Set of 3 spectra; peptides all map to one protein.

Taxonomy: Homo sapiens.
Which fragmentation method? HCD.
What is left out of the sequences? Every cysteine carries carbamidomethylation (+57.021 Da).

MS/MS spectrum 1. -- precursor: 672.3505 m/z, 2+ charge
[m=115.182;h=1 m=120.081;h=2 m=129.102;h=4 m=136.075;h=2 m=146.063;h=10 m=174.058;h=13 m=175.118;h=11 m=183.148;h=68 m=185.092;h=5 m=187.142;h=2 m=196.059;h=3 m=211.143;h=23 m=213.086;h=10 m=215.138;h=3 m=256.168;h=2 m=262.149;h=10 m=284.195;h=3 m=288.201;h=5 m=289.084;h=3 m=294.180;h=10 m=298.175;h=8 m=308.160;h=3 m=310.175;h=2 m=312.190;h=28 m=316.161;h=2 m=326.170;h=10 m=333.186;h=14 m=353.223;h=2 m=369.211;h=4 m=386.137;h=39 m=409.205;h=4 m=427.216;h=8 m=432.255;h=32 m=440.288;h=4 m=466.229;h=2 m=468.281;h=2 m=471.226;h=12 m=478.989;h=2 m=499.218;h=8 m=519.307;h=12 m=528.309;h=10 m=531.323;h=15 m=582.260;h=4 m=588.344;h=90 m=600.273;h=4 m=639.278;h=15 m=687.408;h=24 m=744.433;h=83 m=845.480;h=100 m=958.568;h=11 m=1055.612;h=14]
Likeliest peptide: [Acetyl]-MDPITGVGVVASR
Probability correct: 99%
Runners-up: none
Fragment assignments:
| m/z | ion |
|---|---|
| 175.118 | y1 |
| 262.149 | y2 |
| 333.186 | y3 |
| 432.255 | y4 |
| 531.323 | y5 |
| 588.344 | y6 |
| 687.408 | y7 |
| 744.433 | y8 |
| 845.480 | y9 |
| 958.568 | y10 |
| 1055.612 | y11 |
| 528.309 | y11 2+ |
| 174.058 | b1 |
| 289.084 | b2 |
| 386.137 | b3 |
| 499.218 | b4 |
| 600.273 | b5 |
| 316.161 | y3-NH3 |
| 519.307 | y11-H2O 2+ |
| 582.260 | b5-H2O |
| 639.278 | b6-H2O |
| 146.063 | a1 |
| 471.226 | a4 |
| 183.148 | PI-CO internal |
| 185.092 | DP-CO internal |
| 187.142 | IT-CO internal |
| 211.143 | PI internal |
| 213.086 | DP internal |
| 215.138 | IT internal |
| 294.180 | PIT-H2O internal |
| 312.190 | PIT internal |
| 326.170 | DPI internal |
| 369.211 | PITG internal |
| 427.216 | DPIT internal |
| 468.281 | PITGV internal |

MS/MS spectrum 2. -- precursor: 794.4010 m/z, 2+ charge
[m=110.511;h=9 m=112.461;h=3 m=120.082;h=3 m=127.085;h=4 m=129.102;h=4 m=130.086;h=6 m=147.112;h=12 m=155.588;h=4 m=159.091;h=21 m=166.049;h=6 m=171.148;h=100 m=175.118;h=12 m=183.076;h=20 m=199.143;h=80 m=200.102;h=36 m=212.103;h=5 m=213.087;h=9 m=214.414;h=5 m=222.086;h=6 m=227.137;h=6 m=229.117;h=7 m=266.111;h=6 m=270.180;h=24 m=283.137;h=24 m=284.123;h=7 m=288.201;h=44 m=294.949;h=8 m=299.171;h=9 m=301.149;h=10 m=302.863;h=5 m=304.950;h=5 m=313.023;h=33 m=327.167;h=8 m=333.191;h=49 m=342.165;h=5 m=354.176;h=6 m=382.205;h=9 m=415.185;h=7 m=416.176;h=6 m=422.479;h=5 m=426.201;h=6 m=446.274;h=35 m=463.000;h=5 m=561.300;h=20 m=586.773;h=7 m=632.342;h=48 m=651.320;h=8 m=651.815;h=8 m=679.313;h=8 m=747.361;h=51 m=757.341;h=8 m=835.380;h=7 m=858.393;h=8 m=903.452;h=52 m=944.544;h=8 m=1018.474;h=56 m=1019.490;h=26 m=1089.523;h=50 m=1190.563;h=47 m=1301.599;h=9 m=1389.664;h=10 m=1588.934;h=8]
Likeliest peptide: VVAQTADGVDADLWK
Probability correct: 99%
Runners-up: none
Fragment assignments:
| m/z | ion |
|---|---|
| 147.112 | y1 |
| 333.191 | y2 |
| 446.274 | y3 |
| 561.300 | y4 |
| 632.342 | y5 |
| 747.361 | y6 |
| 903.452 | y8 |
| 1018.474 | y9 |
| 1089.523 | y10 |
| 1190.563 | y11 |
| 1389.664 | y13 |
| 199.143 | b2 |
| 270.180 | b3 |
| 129.102 | y1-H2O |
| 130.086 | y1-NH3 |
| 586.773 | y11-H2O 2+ |
| 1301.599 | y12-NH3 |
| 171.148 | a2 |
| 200.102 | AQ internal |
| 229.117 | DL internal |
| 283.137 | AQT-H2O internal |
| 299.171 | VAQ internal |
| 301.149 | AQT internal |
| 416.176 | QTAD internal |
| 159.091 | imm W |

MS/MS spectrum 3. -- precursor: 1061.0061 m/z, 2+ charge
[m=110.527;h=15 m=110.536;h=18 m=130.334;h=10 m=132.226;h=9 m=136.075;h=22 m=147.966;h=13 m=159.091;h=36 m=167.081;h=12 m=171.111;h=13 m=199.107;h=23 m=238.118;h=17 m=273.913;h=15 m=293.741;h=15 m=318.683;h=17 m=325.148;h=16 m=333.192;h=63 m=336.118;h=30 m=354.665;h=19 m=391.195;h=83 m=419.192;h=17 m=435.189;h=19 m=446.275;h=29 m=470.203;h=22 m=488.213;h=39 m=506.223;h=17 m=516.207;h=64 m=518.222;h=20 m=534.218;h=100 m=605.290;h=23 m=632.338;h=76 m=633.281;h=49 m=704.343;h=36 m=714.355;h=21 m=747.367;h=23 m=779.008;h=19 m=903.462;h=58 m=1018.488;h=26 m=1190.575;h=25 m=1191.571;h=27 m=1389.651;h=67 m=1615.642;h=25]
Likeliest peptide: PTGYDVVAQTADGVDADLWK
Probability correct: 99%
Runners-up: none
Fragment assignments:
| m/z | ion |
|---|---|
| 333.192 | y2 |
| 446.275 | y3 |
| 632.338 | y5 |
| 747.367 | y6 |
| 903.462 | y8 |
| 1018.488 | y9 |
| 1190.575 | y11 |
| 1389.651 | y13 |
| 199.107 | b2 |
| 419.192 | b4 |
| 534.218 | b5 |
| 633.281 | b6 |
| 238.118 | b3-H2O |
| 516.207 | b5-H2O |
| 714.355 | b7-H2O |
| 171.111 | a2 |
| 391.195 | a4 |
| 506.223 | a5 |
| 605.290 | a6 |
| 336.118 | GYD internal |
| 435.189 | GYDV internal |
| 136.075 | imm Y |
| 159.091 | imm W |
| 1191.571 | y11 isotope |

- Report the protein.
  Multivesicular body subunit 12B (MVB12B, Q9H7P6).

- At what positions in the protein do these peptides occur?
  MDPITGVGVVASR (47-59), PTGYDVVAQTADGVDADLWK (63-82), VVAQTADGVDADLWK (68-82).

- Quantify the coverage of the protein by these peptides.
  Together they cover 33 out of 319 residues (10%).